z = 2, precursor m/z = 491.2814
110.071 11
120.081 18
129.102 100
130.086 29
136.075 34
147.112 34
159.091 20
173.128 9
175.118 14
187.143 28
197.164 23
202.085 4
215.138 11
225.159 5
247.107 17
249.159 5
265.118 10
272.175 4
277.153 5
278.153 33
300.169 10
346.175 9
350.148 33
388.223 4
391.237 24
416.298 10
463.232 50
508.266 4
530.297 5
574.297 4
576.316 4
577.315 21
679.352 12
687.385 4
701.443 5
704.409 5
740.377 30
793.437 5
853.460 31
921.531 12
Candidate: KLYWLMK
Chance of being right: 99%
Lower-ranked matches: none
Modified residues: none | Chemical formula: C49H76N10O9S | Calculated mass: 980.5517 Da | From protein: Leucyl-cystinyl aminopeptidase (LNPEP, Q9UIQ6) | Precursor neutral mass: 980.548 Da | Order taken from the database: none
Peak identities: y1-H2O (129.102) | y1-NH3 (130.086) | Imm-Y (136.075) | y1 (147.112) | Imm-W (159.091) | b2-NH3 (225.159) | internal-LY-CO (249.159) | internal-WL-CO (272.175) | internal-LY (277.153) | y2 (278.153) | internal-WL (300.169) | internal-YW (350.148) | b3-NH3 (388.223) | y3 (391.237) | internal-LYW (463.232) | b4-NH3 (574.297) | internal-LYWL (576.316) | y4 (577.315) | b5-NH3 (687.385) | b5 (704.409) | y5 (740.377) | y6 (853.460)

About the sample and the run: The sample originates from Homo sapiens. Peptides were generated by digestion with trypsin. Fragmentation type: HCD.